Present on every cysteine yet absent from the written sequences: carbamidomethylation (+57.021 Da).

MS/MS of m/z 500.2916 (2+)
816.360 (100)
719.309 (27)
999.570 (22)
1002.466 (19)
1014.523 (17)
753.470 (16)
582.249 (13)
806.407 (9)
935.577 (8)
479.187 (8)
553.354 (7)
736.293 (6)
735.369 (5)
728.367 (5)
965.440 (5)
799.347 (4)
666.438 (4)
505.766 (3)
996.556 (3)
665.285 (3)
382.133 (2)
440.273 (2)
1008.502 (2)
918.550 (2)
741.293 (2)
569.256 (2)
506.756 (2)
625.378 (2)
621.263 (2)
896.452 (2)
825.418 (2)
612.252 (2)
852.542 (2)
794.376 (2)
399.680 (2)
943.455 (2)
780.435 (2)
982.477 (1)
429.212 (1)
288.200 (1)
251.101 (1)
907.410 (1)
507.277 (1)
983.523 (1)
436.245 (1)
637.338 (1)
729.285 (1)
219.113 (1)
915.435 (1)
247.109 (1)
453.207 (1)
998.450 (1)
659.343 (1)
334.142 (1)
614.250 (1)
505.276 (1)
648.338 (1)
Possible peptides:
- M[Oxidation]VSIIHRK - 0.90
Chemical formula: C43H78N14O11S; Monoisotopic mass: 998.5695 Da; Matched intensity: 17%
Peaks accounted for: a2 = 219.113, b2 = 247.109, b3 = 334.142, b4-H2O = 429.212, y3 = 440.273, y4 = 553.354, y5 = 666.438, y6 = 753.470, y7 = 852.542, parent = 999.570

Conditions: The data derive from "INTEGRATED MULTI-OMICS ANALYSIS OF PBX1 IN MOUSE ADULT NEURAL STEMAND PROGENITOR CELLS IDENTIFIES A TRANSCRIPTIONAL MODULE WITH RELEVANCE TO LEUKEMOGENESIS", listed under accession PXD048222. The analysed material came from Mus musculus. The digest was prepared with trypsin. Data were collected on timsTOF Pro 2. These are deconvoluted peaks, so an ion of higher charge, the precursor included, can appear at its 1+ m/z.